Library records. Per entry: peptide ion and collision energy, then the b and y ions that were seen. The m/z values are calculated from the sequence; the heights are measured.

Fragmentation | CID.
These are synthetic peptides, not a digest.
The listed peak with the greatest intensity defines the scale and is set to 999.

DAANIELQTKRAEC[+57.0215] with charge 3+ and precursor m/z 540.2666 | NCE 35
179.048, 19 "y1"
187.071, 74 "b2"
258.108, 42 "b3"
268.118, 1 "y4^2+"
308.091, 4 "y2"
332.166, 3 "y5^2+"
372.151, 35 "b4"
379.128, 3 "y3"
382.690, 11 "y6^2+"
446.719, 15 "y7^2+"
485.235, 53 "b5"
503.261, 80 "y8^2+"
535.229, 5 "y4"
542.785, 1 "b10^2+"
567.782, 298 "y9^2+"
614.278, 24 "b6"
620.836, 9 "b11^2+"
624.324, 177 "y10^2+"
656.354, 11 "b12^2+"
663.324, 7 "y5"
681.346, 550 "y11^2+"
716.864, 999 "y12^2+"
720.876, 44 "b13^2+"
727.362, 4 "b7"
752.383, 6 "y13^2+"
764.372, 4 "y6"
855.421, 2 "b8"
892.431, 1 "y7"
956.468, 1 "b9"
1005.515, 1 "y8"
1134.557, 1 "y9"
1311.702, 1 "b12"

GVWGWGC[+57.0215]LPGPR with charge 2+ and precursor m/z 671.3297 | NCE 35
272.172, 13 "y2"
329.193, 21 "y3"
343.176, 40 "b3"
350.184, 1 "y6^2+"
400.198, 133 "b4"
426.246, 559 "y4"
500.245, 11 "y9^2+"
539.330, 102 "y5"
586.277, 339 "b5"
593.285, 999 "y10^2+"
642.819, 15 "y11^2+"
643.299, 105 "b6"
699.361, 131 "y6"
756.382, 645 "y7"
803.329, 63 "b7"
916.413, 390 "b8"
942.461, 244 "y8"
999.483, 292 "y9"
1013.466, 34 "b9"
1070.488, 18 "b10"
1167.540, 9 "b11"
1185.562, 20 "y10"

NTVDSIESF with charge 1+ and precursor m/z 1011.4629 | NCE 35
315.166, 31 "b3"
382.161, 39 "y3"
430.193, 82 "b4"
495.245, 41 "y4"
517.225, 101 "b5"
582.277, 54 "y5"
630.309, 424 "b6"
697.304, 181 "y6"
759.352, 692 "b7"
796.372, 142 "y7"
846.384, 999 "b8"
897.420, 32 "y8"

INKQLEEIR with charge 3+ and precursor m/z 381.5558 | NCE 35
144.605, 1 "y2^2+"
175.119, 19 "y1"
178.618, 1 "b3^2+"
209.126, 4 "y3^2+"
228.134, 37 "b2"
242.648, 2 "b4^2+"
273.648, 5 "y4^2+"
288.203, 61 "y2"
299.190, 13 "b5^2+"
330.190, 19 "y5^2+"
356.229, 8 "b3"
363.711, 40 "b6^2+"
394.219, 3 "y6^2+"
417.246, 120 "y3"
428.232, 14 "b7^2+"
458.267, 222 "y7^2+"
484.288, 20 "b4"
515.288, 999 "y8^2+"
546.288, 74 "y4"
597.372, 9 "b5"
659.372, 14 "y5"
726.414, 3 "b6"
787.431, 18 "y6"
855.457, 2 "b7"

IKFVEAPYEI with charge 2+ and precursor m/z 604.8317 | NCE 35
242.186, 93 "b2"
261.145, 58 "y2"
344.705, 6 "b6^2+"
389.255, 34 "b3"
393.231, 5 "b7^2+"
424.208, 29 "y3"
474.763, 26 "b8^2+"
488.323, 268 "b4"
521.261, 953 "y4"
539.284, 808 "b9^2+"
548.290, 14 "y9^2+"
592.298, 712 "y5"
617.366, 480 "b5"
688.403, 999 "b6"
721.340, 237 "y6"
785.456, 35 "b7"
820.409, 35 "y7"
948.519, 245 "b8"
967.477, 372 "y8"
1077.562, 459 "b9"
1095.572, 21 "y9"

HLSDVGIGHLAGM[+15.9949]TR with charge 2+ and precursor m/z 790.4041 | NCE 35
251.150, 340 "b2"
276.167, 28 "y2"
338.182, 58 "b3"
401.205, 8 "y7^2+"
423.202, 50 "y3"
453.209, 479 "b4"
480.223, 163 "y4"
486.258, 35 "y9^2+"
515.277, 37 "b10^2+"
551.261, 318 "y5"
552.278, 663 "b5"
564.303, 236 "y11^2+"
609.299, 204 "b6"
621.817, 50 "y12^2+"
652.824, 41 "b13^2+"
664.345, 208 "y6"
665.333, 749 "y13^2+"
722.383, 986 "b7"
779.405, 252 "b8"
801.404, 198 "y7"
858.425, 999 "y8"
916.464, 259 "b9"
971.509, 260 "y9"
1028.531, 739 "y10"
1029.548, 750 "b10"
1100.585, 178 "b11"
1127.599, 501 "y11"
1157.606, 35 "b12"
1242.626, 207 "y12"
1304.642, 85 "b13"
1329.658, 819 "y13"
1405.689, 63 "b14"
1442.742, 47 "y14"

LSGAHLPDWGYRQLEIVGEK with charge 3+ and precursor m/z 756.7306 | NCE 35
216.626, 1 "y4^2+"
258.145, 7 "b3"
273.168, 1 "y5^2+"
276.155, 6 "y2"
290.166, 1 "b6^2+"
329.182, 7 "b4"
333.177, 26 "y3"
337.690, 2 "y6^2+"
338.692, 4 "b7^2+"
394.232, 2 "y7^2+"
396.206, 9 "b8^2+"
432.245, 21 "y4"
458.261, 3 "y8^2+"
466.241, 79 "b5"
489.246, 5 "b9^2+"
536.311, 3 "y9^2+"
545.329, 42 "y5"
579.325, 178 "b6"
599.288, 4 "b11^2+"
617.843, 9 "y10^2+"
646.354, 13 "y11^2+"
674.372, 14 "y6"
676.378, 9 "b7"
677.339, 11 "b12^2+"
739.394, 999 "y12^2+"
787.456, 6 "y7"
791.405, 218 "b8"
796.907, 15 "y13^2+"
797.910, 13 "b14^2+"
845.433, 494 "y14^2+"
862.431, 79 "b15^2+"
901.975, 200 "y15^2+"
915.515, 9 "y8"
918.973, 55 "b16^2+"
968.507, 39 "b17^2+"
970.505, 143 "y16^2+"
977.484, 8 "b9"
997.018, 26 "b18^2+"
1006.023, 11 "y17^2+"
1034.505, 54 "b10"
1034.534, 54 "y18^2+"
1061.539, 52 "b19^2+"
1071.616, 8 "y9"
1078.050, 14 "y19^2+"
1197.569, 2 "b11"
1234.679, 1 "y10"
1291.700, 2 "y11"
1353.670, 1 "b12"
1477.780, 6 "y12"
1481.728, 1 "b13"
1592.807, 1 "y13"
1689.859, 2 "y14"